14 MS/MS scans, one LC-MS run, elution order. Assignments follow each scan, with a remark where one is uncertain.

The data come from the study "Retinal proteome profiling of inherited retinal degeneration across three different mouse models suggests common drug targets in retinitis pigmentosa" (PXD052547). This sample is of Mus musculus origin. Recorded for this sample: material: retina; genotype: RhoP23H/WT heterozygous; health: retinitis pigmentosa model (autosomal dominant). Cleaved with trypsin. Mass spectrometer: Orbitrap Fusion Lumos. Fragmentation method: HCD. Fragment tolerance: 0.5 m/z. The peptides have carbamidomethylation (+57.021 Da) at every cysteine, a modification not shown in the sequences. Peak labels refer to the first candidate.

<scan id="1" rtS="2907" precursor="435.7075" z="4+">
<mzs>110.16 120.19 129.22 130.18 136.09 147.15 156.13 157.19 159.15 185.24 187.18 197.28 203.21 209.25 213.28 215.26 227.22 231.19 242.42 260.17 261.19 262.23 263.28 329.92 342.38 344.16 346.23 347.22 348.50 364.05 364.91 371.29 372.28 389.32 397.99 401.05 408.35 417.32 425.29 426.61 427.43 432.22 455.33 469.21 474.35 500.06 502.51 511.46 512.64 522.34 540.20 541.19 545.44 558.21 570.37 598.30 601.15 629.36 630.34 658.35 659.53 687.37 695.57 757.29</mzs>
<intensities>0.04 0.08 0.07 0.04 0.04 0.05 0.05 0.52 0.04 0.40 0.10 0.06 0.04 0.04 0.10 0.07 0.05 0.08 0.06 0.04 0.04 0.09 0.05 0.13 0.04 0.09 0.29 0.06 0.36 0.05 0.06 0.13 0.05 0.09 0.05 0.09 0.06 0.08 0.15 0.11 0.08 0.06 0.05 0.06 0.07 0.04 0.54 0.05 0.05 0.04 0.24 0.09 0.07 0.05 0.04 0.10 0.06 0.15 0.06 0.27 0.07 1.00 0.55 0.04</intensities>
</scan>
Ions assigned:
156.13 y1 +H
227.22 y2 +A
511.46 y4 +FH
598.30 y5 +S
695.57 y6 +P
348.50 y6++
397.99 y7++ +V
455.33 y8++ +D
570.37 y10++ +DD
260.17 b2 +KM
389.32 b3 +E
502.51 b4 +I
346.23 y3-H2O
371.29 b3-H2O
110.16 imm. H
120.19 imm. F
Peptide matches:
1. KMEIVDDDVPSFHAH (very strong, 99%)
Mods: none | Elemental formula: C76H114N20O25S | Mass error: +1.4 ppm | Cleavages seen: 11 of 14 | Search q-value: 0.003 | Protein match: Beta-crystallin B2 (Crybb2, P62696) | Measured neutral mass: 1738.801 Da | Cleavage: one end was not made by the enzyme

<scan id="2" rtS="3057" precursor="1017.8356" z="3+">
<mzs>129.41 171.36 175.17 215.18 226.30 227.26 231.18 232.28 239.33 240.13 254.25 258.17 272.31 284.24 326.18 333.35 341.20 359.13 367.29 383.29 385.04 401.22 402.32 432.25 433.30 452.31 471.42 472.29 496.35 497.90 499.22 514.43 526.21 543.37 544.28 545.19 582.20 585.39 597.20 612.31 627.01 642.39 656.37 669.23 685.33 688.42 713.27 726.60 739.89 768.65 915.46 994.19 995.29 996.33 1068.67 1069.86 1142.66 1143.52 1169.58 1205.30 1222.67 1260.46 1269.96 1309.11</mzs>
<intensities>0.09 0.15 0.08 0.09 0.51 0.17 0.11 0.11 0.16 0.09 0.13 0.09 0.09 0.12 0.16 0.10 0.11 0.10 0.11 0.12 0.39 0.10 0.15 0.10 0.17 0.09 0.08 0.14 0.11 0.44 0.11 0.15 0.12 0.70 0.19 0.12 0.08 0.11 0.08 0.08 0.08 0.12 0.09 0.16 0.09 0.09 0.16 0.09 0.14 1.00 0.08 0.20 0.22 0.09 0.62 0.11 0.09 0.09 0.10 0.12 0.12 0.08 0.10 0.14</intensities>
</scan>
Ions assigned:
175.17 y1 +R
333.35 y3 +TG
543.37 y5 +PL
272.31 y5++
768.65 y7 +PQ
497.90 y9++ +PE
656.37 y12++ +STE
1068.67 y21++
1169.58 y23++ +SD
1205.30 y24++ +A
284.24 b3 +LGL
514.43 b5 +TE
642.39 b6 +Q
915.46 b9 +ASD
215.18 y2-NH3
367.29 b4-H2O
496.35 b5-H2O
385.04 y7++ or b4
544.28 y5 isotope
Peptide matches:
1. LGLTEQASDPKPGASTEGSTEPEPQPLTGR isolated at M+1 (strong, 90%)
Mods: none | Elemental formula: C128H208N36O50 | Cleavages seen: 11 of 29 | Protein match: Telomeric repeat-binding factor 2-interacting protein 1 (Terf2ip, Q91VL8) | Measured neutral mass: 3050.485 Da (M+1 peak)

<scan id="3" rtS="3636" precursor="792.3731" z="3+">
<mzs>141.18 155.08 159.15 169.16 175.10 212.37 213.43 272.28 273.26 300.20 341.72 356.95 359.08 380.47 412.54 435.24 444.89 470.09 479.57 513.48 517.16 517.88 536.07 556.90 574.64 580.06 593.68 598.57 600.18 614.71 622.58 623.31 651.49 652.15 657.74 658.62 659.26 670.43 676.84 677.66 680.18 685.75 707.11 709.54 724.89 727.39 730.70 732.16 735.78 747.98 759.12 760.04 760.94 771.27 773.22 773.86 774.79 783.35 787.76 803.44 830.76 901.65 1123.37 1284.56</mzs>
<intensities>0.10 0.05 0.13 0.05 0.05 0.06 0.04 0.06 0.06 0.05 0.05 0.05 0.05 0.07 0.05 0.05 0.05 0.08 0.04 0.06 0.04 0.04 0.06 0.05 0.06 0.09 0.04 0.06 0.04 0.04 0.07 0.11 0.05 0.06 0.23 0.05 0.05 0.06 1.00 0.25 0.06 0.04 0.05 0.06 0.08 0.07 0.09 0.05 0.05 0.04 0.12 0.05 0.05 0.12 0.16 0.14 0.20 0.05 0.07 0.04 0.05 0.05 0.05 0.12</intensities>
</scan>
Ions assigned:
175.10 y1 +R
759.12 y6
707.11 y12++
580.06 b10++
623.31 b11++ +S
773.22 b13++ +LW
657.74 y11++ or y17+++
159.15 imm. W
760.04 y6 isotope
Peptide matches:
1. KM[Oxidation]EIVDDDVPSLWAHGFQDR isolated at M+1 (weak, 50%)
2. WRTWGTGEDRCNPTTTPSPR (very weak, 5%)
3. something unlisted (weak, 45%)
Measured neutral mass: 2374.097 Da (M+1 peak)

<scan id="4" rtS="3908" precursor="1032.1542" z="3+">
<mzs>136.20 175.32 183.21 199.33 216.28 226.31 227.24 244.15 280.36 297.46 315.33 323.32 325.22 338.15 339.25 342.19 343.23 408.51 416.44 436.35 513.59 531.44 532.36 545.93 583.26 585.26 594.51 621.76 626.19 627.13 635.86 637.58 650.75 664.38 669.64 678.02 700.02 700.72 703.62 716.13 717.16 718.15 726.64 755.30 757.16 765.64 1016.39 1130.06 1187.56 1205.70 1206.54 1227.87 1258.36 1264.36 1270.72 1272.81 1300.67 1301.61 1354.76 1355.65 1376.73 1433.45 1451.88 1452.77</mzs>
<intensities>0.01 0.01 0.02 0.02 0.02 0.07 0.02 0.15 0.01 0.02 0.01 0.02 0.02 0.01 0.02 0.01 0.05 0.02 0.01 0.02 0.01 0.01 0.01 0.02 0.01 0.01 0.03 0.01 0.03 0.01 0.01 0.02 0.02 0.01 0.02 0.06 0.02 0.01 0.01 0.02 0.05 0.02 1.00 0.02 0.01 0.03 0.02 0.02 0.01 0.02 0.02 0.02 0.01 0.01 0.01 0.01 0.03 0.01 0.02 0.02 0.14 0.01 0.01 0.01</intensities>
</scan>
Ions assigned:
626.19 y4
726.64 y11++
1376.73 y23++
244.15 b2 +EN
343.23 b3 +V
717.16 b13++
765.64 b14++ +P
627.13 y4 isotope
Peptide matches:
1. ENVPEDSRPSTGYPLPPQ[Deamidated]IFNECQYR (very weak, 30%)
2. ENVPEDSRPSTGYPLPPQIFNECQYR isolated at M+1 (very weak, 20%)
3. ENVPEDSRPSTGYPLPPQIFN[Deamidated]ECQYR (very weak, 10%)
4. something unlisted (weak, 40%)
Measured neutral mass: 3093.441 Da

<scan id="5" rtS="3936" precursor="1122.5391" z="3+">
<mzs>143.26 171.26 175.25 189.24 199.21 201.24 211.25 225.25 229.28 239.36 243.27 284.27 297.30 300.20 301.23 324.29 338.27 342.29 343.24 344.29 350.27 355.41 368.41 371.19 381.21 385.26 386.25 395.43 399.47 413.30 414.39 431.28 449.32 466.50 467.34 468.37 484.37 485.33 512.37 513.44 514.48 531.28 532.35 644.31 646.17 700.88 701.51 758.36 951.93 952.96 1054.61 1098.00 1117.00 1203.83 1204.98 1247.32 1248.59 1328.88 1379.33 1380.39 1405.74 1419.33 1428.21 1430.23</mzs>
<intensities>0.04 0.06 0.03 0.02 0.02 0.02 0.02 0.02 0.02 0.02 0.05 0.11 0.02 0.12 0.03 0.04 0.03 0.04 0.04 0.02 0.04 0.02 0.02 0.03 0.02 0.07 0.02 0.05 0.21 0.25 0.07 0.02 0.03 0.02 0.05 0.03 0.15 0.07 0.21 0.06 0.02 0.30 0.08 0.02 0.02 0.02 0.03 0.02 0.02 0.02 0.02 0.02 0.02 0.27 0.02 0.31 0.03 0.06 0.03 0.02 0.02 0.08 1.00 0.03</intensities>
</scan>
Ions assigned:
175.25 y1 +R
531.28 y5
1203.83 y21++
1247.32 y22++ +S
1379.33 y24++ +TY
171.26 b2 +LG
284.27 b3 +I
413.30 b4 +E
512.37 b5 +V
143.26 a2
385.26 a4
484.37 a5
414.39 b4 isotope
513.44 b5 isotope
532.35 y5 isotope
Peptide matches:
1. LGIEVPTYSPNSSQVYN[Deamidated]DICERPVDSTPAR (weak, 55%)
2. LGIEVPTYSPNSSQ[Deamidated]VYNDICERPVDSTPAR (very weak, 30%)
3. something unlisted (very weak, 15%)
Too few site-determining ions to place the modification firmly.
Protein match: Isoform 2 of C-terminal-binding protein 2 (Ctbp2, P56546-2) | Measured neutral mass: 3364.595 Da

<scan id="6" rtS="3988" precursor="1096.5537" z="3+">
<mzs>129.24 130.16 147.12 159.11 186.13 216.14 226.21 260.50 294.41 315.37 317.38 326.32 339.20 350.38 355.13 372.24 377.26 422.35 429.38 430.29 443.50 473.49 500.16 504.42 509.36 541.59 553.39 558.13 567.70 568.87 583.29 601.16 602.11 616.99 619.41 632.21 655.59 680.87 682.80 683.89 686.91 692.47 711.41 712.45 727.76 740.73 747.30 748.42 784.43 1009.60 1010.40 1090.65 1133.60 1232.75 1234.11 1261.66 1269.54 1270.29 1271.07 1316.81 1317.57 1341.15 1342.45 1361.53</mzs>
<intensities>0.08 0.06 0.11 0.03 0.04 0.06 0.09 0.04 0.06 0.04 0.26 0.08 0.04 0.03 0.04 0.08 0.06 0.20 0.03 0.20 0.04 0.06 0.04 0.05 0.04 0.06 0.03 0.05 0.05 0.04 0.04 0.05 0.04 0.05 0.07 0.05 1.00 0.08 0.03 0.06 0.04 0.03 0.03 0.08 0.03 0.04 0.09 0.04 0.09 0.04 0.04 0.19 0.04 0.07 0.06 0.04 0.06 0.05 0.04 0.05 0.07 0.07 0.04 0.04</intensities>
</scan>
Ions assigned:
147.12 y1 +K
317.38 y3 +GL
430.29 y4 +L
655.59 y6 +PQ
784.43 y7 +E
226.21 b2 +KP
422.35 b4 +PV
747.30 b7 +PLD
1232.75 b11
616.99 b11++
1316.81 b24++
129.24 y1-H2O
1090.65 precursor-H2O+++
159.11 imm. W
748.42 b7 isotope
Peptide matches:
1. KPPVPLDWAEVQSQGEANADQQNEPQLGLK isolated at M+1 (strong, 85%)
2. something unlisted (very weak, 15%)
Mods: none | Elemental formula: C143H224N40O49 | Cleavages seen: 9 of 29 | Protein match: SUMO-activating enzyme subunit 2 (Uba2, Q9Z1F9) | Measured neutral mass: 3286.639 Da (M+1 peak)

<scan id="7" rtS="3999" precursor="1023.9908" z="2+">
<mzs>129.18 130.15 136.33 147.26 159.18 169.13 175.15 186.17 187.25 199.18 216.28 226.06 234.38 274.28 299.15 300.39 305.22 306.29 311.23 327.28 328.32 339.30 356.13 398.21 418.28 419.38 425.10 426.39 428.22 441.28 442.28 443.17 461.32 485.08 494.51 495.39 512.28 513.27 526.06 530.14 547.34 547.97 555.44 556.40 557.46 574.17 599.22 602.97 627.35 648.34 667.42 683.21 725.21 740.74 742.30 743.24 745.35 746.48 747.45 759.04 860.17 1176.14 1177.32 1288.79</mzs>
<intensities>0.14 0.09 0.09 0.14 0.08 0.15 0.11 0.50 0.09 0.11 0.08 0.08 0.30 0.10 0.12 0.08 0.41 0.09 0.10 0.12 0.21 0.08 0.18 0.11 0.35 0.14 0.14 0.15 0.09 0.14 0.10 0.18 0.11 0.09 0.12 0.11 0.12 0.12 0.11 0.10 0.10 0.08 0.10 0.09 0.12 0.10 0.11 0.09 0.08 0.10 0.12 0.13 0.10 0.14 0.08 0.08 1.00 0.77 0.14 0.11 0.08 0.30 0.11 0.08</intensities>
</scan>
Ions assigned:
147.26 y1 +K
234.38 y2 +S
305.22 y3 +A
418.28 y4 +L
547.34 y5 +E
648.34 y6 +T
745.35 y7 +P
186.17 b2 +GQ
299.15 b3 +L
356.13 b4 +G
443.17 b5 +S
530.14 b6 +S
129.18 y1-H2O
169.13 b2-NH3
339.30 b4-NH3
425.10 b5-H2O
426.39 b5-NH3
512.28 b6-H2O
627.35 b7-NH3
742.30 b8-NH3
328.32 a4
759.04 y13++ or b8
159.18 imm. W
Peptide matches:
1. GQLGSSNDWQLDPTELASK isolated at M+1 (weak, 45%)
2. GQLGSSNDWQ[Deamidated]LDPTELASK (very weak, 35%)
3. GQLGSSN[Deamidated]DWQLDPTELASK (very weak, 5%)
Protein match: Kynurenine--oxoglutarate transaminase 1 (Kyat1, Q8BTY1) | Measured neutral mass: 2045.967 Da (M+1 peak)

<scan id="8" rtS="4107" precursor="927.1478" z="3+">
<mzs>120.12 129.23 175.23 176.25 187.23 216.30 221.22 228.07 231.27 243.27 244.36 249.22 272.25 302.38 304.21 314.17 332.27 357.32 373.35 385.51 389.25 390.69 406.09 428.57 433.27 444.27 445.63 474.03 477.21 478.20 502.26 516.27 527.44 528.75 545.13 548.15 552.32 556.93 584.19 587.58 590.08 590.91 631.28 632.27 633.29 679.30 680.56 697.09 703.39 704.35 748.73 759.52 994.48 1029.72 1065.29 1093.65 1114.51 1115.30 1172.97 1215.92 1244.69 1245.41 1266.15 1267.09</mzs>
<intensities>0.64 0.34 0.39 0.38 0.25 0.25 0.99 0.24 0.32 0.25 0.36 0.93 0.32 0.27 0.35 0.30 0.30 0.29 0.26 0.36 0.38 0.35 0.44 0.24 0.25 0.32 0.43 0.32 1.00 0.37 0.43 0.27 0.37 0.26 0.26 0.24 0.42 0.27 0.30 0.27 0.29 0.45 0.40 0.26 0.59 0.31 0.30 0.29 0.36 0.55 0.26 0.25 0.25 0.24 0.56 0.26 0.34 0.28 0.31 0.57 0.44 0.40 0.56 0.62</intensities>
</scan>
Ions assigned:
175.23 y1 +R
389.25 y3 +LT
502.26 y4 +I
631.28 y5 +E
759.52 y6 +K
679.30 y12++
994.48 y17++
1029.72 y18++ +A
1065.29 y19++ +A
1114.51 y20++ +V
1215.92 y22++ +SD
1266.15 y23++ +T
249.22 b2 +FT
552.32 b5 +TSD
221.22 a2
120.12 imm. F
Peptide matches:
1. FTTSDVAAIETDK[Carbamyl]EGVQNAKEILTR (weak, 50%)
2. FTTSDVAAIETDKEGVQNAK[Carbamyl]EILTR (very weak, 15%)
3. something unlisted (very weak, 35%)
Too few site-determining ions to place the modification firmly.
Measured neutral mass: 2778.422 Da

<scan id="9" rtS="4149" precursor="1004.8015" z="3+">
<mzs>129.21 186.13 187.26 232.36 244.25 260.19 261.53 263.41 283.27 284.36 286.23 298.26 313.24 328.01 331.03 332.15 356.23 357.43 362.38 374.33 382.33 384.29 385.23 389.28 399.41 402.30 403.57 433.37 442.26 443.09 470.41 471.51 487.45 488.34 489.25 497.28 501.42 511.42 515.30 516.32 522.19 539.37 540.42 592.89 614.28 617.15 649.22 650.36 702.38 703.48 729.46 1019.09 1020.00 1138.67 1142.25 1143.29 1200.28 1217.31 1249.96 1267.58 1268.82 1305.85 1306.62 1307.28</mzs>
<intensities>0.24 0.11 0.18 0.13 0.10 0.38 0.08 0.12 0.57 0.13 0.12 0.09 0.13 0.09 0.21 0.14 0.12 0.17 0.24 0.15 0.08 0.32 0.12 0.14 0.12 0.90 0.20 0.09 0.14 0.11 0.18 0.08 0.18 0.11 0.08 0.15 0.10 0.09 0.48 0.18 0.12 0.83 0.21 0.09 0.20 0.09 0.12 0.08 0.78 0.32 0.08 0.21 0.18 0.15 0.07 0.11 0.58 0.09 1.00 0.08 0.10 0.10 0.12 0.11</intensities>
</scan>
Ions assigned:
232.36 y2 +GR
442.26 y4 +PL
539.37 y5 +P
702.38 y6 +Y
1138.67 y10
1267.58 y11 +E
1019.09 y18++
1142.25 y20++ +M[Oxidation]V
1305.85 y23++ +IVD
260.19 b3 +SGD
331.03 b4 +A
402.30 b5 +A
515.30 b6 +I
614.28 b7 +V
729.46 b8 +D
261.53 y5-H2O++
313.24 b4-H2O
384.29 b5-H2O
497.28 b6-H2O
385.23 b5-H2O isotope
516.32 b6 isotope
540.42 y5 isotope
703.48 y6 isotope
Peptide matches:
1. SGDAAIVDM[Oxidation]VPGKPMCVESFSDYPPLGR isolated at M+1 (very weak, 30%)
2. something unlisted (moderate, 70%)
Measured neutral mass: 3011.383 Da (M+1 peak)

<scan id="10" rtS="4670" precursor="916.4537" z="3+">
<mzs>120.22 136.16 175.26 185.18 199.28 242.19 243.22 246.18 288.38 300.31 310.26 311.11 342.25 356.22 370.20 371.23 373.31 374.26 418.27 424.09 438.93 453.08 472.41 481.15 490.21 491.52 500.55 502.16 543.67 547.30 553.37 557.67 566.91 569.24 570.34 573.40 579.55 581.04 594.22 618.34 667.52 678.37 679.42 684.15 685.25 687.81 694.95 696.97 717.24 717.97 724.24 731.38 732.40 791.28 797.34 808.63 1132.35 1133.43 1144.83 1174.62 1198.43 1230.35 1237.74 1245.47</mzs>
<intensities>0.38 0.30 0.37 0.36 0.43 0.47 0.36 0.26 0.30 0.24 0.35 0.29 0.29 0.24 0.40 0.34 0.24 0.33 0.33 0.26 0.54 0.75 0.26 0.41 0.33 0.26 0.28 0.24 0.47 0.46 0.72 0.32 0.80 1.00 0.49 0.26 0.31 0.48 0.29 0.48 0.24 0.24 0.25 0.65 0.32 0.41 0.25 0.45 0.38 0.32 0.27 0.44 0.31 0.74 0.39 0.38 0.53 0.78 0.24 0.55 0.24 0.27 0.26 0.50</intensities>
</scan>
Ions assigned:
310.26 y2 +YK
438.93 y3 +E
553.37 y4 +N
684.15 y5 +M
797.34 y6 +I
1174.62 y9 +TEF
1245.47 y10 +A
687.81 y11++ +Q[Deamidated]
808.63 y14++ +PSG
418.27 b3 +FNR
581.04 b4 +Y
791.28 b6 +PL
1132.35 b9 +IID
566.91 b9++
678.37 b5 or b12-H2O++
136.16 imm. Y
685.25 y5 isotope
Peptide matches:
1. FNRYPLIIDPSGQ[Deamidated]ATEFIMNEYK (moderate, 70%)
2. FNRYPLIIDPSGQATEFIMNEYK isolated at M+1 (very weak, 15%)
3. something unlisted (very weak, 15%)
Protein match: Cytoplasmic dynein 1 heavy chain 1 (Dync1h1, Q9JHU4) | Measured neutral mass: 2746.339 Da

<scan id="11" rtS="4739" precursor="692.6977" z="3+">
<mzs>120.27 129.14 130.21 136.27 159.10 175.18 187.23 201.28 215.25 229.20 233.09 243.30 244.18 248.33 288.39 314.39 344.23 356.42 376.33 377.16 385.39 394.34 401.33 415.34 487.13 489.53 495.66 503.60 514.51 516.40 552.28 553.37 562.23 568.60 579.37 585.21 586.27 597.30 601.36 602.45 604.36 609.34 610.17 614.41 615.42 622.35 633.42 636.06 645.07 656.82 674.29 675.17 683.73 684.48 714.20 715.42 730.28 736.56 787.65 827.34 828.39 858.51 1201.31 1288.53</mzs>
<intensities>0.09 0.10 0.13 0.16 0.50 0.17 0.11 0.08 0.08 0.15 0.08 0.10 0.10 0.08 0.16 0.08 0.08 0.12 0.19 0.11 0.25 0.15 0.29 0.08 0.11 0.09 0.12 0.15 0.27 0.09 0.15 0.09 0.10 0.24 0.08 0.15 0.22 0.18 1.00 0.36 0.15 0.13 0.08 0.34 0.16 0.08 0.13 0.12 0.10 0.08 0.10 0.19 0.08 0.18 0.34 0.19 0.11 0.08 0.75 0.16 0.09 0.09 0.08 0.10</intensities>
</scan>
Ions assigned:
175.18 y1 +R
288.39 y2 +I
401.33 y3 +L
201.28 y3++
514.51 y4 +I
787.65 y6 +WS
394.34 y6++
858.51 y7 +A
614.41 b5
356.42 b6++ +P
495.66 b8++ +YD
609.34 b10++ +LD
1288.53 b11 +A
645.07 b11++
597.30 b5-NH3
636.06 b11-H2O++
601.36 y5 or y10++
136.27 imm. Y
159.10 imm. W
615.42 b5 isotope
Peptide matches:
1. KLEENPYDLDAWSILIR isolated at M+1 (moderate, 75%)
2. KLEEN[Deamidated]PYDLDAWSILIR (very weak, 15%)
3. something unlisted (very weak, 10%)
Deamidation and a 13C precursor both add about 1 Da.
Protein match: Cleavage stimulation factor subunit 3 (Cstf3, Q99LI7) | Measured neutral mass: 2075.071 Da (M+1 peak)

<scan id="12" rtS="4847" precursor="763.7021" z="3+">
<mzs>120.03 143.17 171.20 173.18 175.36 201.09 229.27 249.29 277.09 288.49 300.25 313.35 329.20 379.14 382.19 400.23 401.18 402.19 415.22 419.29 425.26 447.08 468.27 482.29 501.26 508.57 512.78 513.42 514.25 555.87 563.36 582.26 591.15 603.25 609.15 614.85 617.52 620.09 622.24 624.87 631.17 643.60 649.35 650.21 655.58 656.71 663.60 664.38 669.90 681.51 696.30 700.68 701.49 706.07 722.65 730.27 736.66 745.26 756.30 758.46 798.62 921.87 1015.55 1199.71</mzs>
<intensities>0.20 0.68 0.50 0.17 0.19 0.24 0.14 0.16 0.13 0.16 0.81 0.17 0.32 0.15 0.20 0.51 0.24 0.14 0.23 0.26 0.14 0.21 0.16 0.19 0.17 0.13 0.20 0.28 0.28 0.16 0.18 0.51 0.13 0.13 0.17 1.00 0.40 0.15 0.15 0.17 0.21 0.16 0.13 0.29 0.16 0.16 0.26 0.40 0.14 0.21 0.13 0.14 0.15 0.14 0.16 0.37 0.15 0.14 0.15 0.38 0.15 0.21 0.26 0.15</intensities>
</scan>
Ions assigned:
175.36 y1 +R
143.17 b2 +AA
700.68 b16++
514.25 y4-NH3
Peptide matches:
1. AAEEARGSETLGGGGGGAAGTREAR isolated at M+1 (very weak, 30%)
2. GAICVFPQNEDNPFWIPER (very weak, 15%)
3. something unlisted (weak, 55%)
Another sequence also explains some of the peaks.
Measured neutral mass: 2288.084 Da (M+1 peak)

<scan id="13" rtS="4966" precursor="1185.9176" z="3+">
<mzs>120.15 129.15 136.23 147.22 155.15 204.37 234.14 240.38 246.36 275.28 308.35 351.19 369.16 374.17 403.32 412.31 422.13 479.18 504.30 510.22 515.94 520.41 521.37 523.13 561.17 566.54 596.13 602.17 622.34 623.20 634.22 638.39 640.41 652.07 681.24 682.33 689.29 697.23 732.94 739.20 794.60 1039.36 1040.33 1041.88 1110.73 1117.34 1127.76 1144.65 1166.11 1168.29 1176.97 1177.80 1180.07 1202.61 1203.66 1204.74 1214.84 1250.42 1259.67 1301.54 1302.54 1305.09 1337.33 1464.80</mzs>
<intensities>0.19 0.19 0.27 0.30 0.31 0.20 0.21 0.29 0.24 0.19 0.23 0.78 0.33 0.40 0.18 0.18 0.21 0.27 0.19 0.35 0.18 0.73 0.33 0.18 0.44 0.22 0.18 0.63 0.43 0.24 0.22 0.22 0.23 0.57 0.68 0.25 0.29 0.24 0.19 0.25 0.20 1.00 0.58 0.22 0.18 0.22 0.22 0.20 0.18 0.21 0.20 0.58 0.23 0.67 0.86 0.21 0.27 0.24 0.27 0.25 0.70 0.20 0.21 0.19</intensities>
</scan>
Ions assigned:
147.22 y1 +K
561.17 y5
689.29 y6 +Q
1039.36 y10
520.41 y10++
1202.61 y11 +Y
1301.54 y12 +V
234.14 b4++
1117.34 b10
1302.54 b12 +GQ
652.07 b12++
1177.80 b21++
634.22 b6-NH3
1127.76 y20++ or b20++
1180.07 precursor-H2O+++
120.15 imm. F
136.23 imm. Y
1040.33 y10 isotope
Peptide matches:
1. GFFN[Deamidated]ALHSELGQYPGITFCNVYPGPVQSDIVK (moderate, 80%)
2. something unlisted (very weak, 20%)
Measured neutral mass: 3554.731 Da

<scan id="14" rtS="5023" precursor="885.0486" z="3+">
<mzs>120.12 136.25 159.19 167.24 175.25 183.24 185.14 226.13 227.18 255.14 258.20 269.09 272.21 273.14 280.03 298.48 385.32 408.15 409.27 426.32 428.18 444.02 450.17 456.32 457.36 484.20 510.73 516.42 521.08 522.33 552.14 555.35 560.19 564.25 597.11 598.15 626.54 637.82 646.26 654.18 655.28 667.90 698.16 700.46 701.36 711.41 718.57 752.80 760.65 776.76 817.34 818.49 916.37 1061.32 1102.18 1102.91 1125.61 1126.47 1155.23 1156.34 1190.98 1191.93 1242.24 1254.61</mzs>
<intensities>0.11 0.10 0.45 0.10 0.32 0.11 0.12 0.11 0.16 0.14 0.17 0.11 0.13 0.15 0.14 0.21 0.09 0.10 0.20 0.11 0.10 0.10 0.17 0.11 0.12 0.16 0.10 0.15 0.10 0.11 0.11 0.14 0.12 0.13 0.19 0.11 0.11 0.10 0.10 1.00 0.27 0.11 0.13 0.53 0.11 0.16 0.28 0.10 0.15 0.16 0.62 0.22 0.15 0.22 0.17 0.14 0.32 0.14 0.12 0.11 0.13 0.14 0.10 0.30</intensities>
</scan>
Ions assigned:
175.25 y1 +R
450.17 y3 +CD
597.11 y4 +F
654.18 y5 +G
817.34 y6 +Y
409.27 y6++
916.37 y7 +V
700.46 y11++
1061.32 y17++
1125.61 y18++ +E
1190.98 y19++ +M
273.14 b3 +GNT
646.26 b6 +MEI
1155.23 b10
1254.61 b11 +V
272.21 y2-H2O
255.14 b3-H2O
120.12 imm. F
136.25 imm. Y
159.19 imm. W
655.28 y5 isotope
Peptide matches:
1. GNTMEIQEDDVPSLWVYGFCDR with a sodium ion in place of a proton (+21.982 Da); the site is not settled (strong, 90%)
Protein match: Beta-crystallin B1 (Crybb1, Q9WVJ5) | Measured neutral mass: 2652.124 Da